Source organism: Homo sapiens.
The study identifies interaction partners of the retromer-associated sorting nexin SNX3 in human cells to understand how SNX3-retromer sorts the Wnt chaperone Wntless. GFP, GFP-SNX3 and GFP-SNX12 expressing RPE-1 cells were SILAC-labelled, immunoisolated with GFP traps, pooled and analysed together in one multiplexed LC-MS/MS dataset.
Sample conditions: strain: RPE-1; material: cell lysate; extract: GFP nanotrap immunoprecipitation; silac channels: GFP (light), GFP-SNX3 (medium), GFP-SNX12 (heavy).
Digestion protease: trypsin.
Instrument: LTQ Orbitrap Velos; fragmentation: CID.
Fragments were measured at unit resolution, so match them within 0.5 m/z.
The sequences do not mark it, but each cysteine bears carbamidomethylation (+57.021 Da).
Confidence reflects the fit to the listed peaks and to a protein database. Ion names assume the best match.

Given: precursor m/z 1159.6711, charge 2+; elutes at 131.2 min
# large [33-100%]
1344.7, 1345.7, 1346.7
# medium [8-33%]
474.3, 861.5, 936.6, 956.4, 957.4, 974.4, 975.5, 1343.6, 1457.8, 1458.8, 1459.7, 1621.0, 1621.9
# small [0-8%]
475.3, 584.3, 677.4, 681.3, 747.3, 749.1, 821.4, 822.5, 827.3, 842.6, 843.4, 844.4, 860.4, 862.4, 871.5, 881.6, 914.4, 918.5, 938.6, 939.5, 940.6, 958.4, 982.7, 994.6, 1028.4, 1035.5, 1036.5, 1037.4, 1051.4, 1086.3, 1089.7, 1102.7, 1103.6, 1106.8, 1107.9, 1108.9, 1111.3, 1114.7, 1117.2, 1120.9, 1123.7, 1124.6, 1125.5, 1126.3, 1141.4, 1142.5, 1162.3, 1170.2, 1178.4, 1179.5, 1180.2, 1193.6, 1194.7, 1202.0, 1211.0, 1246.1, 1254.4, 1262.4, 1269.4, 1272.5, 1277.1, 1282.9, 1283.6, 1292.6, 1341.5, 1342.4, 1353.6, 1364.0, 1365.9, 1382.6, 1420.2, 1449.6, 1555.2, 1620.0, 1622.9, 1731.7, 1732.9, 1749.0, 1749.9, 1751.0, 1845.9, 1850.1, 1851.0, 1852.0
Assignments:
mz,ion
474.3,y(4)
821.4,y(7)
936.6,y(8)
1035.5,y(9)
1344.7,y(12)
1457.8,y(13)
1621.0,y(14)
1749.0,y(15)
1850.1,y(16)
861.5,b(8)
974.4,b(9)
1283.6,b(12)
1382.6,b(13)
1731.7,b(16)
918.5,y(8)-18
681.3,b(7)-17
843.4,b(8)-18
844.4,b(8)-17
956.4,b(9)-18
957.4,b(9)-17
475.3,y(4) isotope
862.4,b(8) isotope
958.4,b(9)-17 isotope
975.5,b(9) isotope
1036.5,y(9) isotope
1345.7,y(12) isotope
1458.8,y(13) isotope
1621.9,y(14) isotope
1749.9,y(15) isotope
1851.0,y(16) isotope
Call: NPSGLTQYIPVLVDSFLPLLK(+4), confident, 99%
Calculated mass: 2317.3235 Da; Mass error: +1.8 ppm; Share of listed intensity explained: 56%; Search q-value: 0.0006; From protein: Stalled ribosome sensor GCN1 (GCN1, Q92616); Position in protein: 869-889; Measured neutral mass: 2317.328 Da